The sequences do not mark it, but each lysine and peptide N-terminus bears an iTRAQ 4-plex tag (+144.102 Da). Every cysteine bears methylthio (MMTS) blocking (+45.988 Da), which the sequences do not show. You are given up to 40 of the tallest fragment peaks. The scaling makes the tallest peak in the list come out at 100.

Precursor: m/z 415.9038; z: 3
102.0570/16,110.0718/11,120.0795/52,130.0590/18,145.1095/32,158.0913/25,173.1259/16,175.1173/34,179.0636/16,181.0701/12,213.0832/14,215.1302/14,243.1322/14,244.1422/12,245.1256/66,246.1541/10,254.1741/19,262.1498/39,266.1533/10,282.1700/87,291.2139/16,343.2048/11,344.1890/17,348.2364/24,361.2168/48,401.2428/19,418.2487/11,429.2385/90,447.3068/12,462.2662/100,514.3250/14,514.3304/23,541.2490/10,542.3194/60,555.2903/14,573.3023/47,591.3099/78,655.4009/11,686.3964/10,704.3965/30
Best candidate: HFLLETVSR
Certainty: high
Molecular formula: C54[13C]3H92N15[15N]O15; Calculated monoisotopic mass: 1244.6999 Da; Share of listed intensity explained: 80%; From protein: 1-deoxy-D-xylulose-5-phosphate synthase (dxs, A0A2W1KL12); Location: 31-39; Taxon: Acidithiobacillus ferrooxidans
Peak assignments: 175.1173 [y1] | 262.1498 [y2] | 361.2168 [y3] | 462.2662 [y4] | 591.3099 [y5] | 704.3965 [y6] | 282.1700 [b1] | 429.2385 [b2] | 542.3194 [b3] | 655.4009 [b4] | 158.0913 [y1-NH3] | 244.1422 [y2-H2O] | 245.1256 [y2-NH3] | 343.2048 [y3-H2O] | 344.1890 [y3-NH3] | 573.3023 [y5-H2O] | 686.3964 [y6-H2O] | 254.1741 [a1] | 401.2428 [a2] | 514.3250 [a3] | 243.1322 [int. LE] | 110.0718 [imm(H)] | 120.0795 [imm(F)] | 145.1095 [whole tag]

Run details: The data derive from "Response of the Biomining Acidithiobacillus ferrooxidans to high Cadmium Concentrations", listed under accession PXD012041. Species of origin: Acidithiobacillus ferrooxidans ATCC 53993. Experimental condition: strain: ATCC 53993; material: cells; itraq mix: control (114), adapted to 100 mM CdSO4 (115), 60 min shock in 75 mM CdSO4 (116). The peptides result from digestion with trypsin. These spectra were measured on TripleTOF 5600.